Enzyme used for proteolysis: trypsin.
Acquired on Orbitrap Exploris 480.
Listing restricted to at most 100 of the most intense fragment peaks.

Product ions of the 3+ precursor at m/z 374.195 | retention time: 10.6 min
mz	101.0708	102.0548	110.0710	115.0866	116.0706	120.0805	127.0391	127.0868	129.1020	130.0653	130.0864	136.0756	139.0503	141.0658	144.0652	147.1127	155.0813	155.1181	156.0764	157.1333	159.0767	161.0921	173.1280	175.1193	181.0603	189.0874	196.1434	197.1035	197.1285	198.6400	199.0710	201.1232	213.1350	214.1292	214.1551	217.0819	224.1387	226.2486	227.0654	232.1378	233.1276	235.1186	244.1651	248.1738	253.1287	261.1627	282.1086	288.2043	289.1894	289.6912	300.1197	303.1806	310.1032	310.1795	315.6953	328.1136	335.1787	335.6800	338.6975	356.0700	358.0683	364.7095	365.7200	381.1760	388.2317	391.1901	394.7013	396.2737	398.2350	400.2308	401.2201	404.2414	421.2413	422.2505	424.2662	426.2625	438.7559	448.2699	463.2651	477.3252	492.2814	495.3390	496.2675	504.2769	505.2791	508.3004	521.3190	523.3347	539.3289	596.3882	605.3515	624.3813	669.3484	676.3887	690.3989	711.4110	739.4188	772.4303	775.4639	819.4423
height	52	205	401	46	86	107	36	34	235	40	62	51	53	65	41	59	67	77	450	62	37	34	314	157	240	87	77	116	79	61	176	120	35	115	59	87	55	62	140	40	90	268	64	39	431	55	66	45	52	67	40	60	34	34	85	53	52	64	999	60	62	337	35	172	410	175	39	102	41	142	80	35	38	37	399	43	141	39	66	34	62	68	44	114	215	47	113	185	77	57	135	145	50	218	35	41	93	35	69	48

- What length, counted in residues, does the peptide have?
  Length: 10 residues.

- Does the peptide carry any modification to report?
  The answer is no.

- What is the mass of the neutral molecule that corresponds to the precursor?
  With 1.00728 as the proton mass, (m/z − 1.00728) × 3 = 1119.563 Da.

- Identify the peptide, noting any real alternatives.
  EDTVGRPLPH
Confidence: 99%

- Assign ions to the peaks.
  y1 156.0764
y2 253.1287
y4 463.2651
y4^2+ 232.1378
y6 676.3887
y6^2+ 338.6975
y7^2+ 388.2317
y8^2+ 438.7559
y9^2+ 496.2675
y2-H2O 235.1186
b2-H2O 227.0654
b3-H2O 328.1136
a1 102.0548
a2 217.0819
int(GRPL) 424.2662
imm(H) 110.0710

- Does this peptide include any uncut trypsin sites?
  Missed cleavages: none.

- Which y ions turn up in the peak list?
  y1, y2, y4, y6, y7, y8 and y9.